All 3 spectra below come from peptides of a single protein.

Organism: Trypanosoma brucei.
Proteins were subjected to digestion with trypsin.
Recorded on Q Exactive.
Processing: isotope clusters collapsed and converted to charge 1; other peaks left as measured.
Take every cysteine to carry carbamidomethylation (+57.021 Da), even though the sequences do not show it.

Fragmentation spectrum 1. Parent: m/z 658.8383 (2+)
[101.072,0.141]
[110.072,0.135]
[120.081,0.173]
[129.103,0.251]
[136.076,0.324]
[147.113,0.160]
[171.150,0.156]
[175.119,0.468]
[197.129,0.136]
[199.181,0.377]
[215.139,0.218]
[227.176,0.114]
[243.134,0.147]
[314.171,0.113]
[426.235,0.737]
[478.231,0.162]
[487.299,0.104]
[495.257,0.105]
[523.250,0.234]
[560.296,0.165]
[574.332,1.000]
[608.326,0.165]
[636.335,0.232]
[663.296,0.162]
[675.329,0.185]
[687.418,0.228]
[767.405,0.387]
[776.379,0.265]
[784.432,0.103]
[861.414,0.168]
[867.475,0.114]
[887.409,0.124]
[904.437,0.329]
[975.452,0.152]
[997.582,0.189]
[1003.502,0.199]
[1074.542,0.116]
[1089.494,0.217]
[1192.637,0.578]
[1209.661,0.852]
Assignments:
- 101.072: Q immonium
- 175.119: y1
- 215.139: a2
- 243.134: b2
- 314.171: b3
- 663.296: y5
- 776.379: y6
- 887.409: y7-NH3
- 904.437: y7
- 1003.502: y8
- 1074.542: y9
Possible peptides:
- ELAVQIEEETR, probability 98%

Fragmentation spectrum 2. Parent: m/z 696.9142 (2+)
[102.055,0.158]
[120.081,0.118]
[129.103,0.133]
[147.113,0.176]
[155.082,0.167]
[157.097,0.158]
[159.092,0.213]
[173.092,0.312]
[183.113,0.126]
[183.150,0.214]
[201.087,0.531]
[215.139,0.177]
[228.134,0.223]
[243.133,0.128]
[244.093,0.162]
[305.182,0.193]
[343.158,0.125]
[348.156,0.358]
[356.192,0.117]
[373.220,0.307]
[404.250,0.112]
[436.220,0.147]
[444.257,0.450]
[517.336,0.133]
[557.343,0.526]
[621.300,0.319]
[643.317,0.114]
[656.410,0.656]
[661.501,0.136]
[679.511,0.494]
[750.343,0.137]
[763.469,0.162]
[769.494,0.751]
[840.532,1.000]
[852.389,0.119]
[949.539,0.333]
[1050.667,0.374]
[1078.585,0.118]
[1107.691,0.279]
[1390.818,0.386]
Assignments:
- 102.055: E immonium
- 129.103: a2
- 155.082: int. GP
- 157.097: b2
- 244.093: int. GEG
- 343.158: b4
- 356.192: y3-NH3
- 373.220: y3
- 444.257: y4
- 557.343: y5
- 656.410: y6
- 769.494: y7
- 840.532: y8
- 1050.667: y10
- 1107.691: y11
Possible peptides:
- VGEGPIALVLAPTR, probability 99%

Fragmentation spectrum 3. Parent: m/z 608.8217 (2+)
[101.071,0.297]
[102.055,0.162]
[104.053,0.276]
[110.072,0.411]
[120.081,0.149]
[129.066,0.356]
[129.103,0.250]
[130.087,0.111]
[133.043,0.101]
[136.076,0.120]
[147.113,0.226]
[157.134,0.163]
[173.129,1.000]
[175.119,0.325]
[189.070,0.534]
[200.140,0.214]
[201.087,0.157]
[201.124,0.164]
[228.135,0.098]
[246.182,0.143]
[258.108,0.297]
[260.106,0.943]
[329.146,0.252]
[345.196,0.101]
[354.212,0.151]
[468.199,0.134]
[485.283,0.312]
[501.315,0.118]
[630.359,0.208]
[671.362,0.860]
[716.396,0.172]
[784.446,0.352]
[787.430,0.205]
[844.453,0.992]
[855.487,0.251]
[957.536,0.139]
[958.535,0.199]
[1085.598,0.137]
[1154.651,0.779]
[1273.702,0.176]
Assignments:
- 101.071: Q immonium
- 104.053: M immonium
- 129.103: y1-H2O
- 130.087: y1-NH3
- 147.113: y1
- 189.070: b2
- 246.182: y2
- 260.106: b3
- 716.396: y6
- 787.430: y7
- 844.453: y8
- 957.536: y9
- 1085.598: y11
Possible peptides:
- MGALGANLQDVK, probability 99%

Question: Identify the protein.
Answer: Probable eukaryotic initiation factor 4A (Tb08.29O9.160, Q580H2).

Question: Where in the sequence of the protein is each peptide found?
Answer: MGALGANLQDVK (17-28), VGEGPIALVLAPTR (144-157), ELAVQIEEETR (158-168).

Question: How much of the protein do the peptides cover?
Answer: 7% of the protein: 37 of 569 residues.